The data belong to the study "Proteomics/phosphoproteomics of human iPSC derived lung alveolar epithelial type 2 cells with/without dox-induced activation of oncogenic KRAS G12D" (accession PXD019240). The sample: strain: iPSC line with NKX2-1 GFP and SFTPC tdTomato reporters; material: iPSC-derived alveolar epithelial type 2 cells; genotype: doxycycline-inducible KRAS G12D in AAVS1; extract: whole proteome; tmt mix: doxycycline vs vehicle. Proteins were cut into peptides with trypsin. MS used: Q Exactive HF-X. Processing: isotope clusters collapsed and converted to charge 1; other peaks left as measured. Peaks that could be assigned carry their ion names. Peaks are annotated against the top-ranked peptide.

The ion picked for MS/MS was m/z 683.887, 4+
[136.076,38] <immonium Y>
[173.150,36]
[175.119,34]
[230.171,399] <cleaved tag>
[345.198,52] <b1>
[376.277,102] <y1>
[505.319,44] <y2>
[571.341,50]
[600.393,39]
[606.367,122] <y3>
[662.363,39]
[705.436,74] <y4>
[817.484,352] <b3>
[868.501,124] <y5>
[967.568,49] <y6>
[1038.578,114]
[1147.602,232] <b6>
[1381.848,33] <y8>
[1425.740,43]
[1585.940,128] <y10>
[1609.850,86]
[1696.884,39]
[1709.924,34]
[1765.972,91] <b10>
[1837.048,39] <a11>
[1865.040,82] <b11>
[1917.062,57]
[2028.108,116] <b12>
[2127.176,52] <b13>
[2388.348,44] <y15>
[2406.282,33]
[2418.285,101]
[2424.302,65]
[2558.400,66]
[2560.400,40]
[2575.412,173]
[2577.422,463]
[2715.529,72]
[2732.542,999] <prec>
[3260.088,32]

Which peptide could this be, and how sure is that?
{"[+229.1629]-DK[+229.1629]DQSDGFGK[+229.1629]VYVTEK[+229.1629]": 0.99}

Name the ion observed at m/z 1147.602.
m/z 1147.602, ion b6, the first 6 residues (DKDQSD), charge 1+.

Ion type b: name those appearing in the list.
b1, b3, b6, b10, b11, b12 and b13.